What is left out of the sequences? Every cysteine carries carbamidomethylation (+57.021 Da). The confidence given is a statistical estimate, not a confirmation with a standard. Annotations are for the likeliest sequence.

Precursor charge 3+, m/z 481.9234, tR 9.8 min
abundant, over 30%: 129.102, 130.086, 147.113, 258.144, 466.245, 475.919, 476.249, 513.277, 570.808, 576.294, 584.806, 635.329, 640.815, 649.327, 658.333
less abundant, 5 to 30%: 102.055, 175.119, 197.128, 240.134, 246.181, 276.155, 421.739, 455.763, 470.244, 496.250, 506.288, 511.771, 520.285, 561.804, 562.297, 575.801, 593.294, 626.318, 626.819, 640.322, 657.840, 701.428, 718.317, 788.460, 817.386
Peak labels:
102.055: imm E
129.102: y1-H2O
130.086: y1-NH3
147.113: y1
258.144: y2-H2O
276.155: y2
455.763: b7++
466.245: y7++
475.919: precursor-H2O+++
476.249: precursor-NH3+++
496.250: b4-NH3
511.771: b8-NH3++
513.277: b4
520.285: b8++
575.801: b9-H2O++
576.294: b9-NH3++
584.806: b9++
593.294: y9-NH3++
640.322: b10-H2O++
640.815: b10-NH3++
649.327: b10++
ID: QIRDIQREEEK (99%)
Calculated mass: 1442.7478 Da
Backbone bonds with an ion: 5 of 10
Source protein: Charged multivesicular body protein 3 (CHMP3, Q9Y3E7)

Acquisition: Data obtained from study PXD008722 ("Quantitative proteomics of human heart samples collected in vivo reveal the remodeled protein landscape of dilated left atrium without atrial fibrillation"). organism=Homo sapiens. Sample details: material: right atrium biopsy; clinical group: mitral valve regurgitation; fraction: 8. Digestion of the proteins employed trypsin. Fragmentation: HCD; instrument: Q Exactive.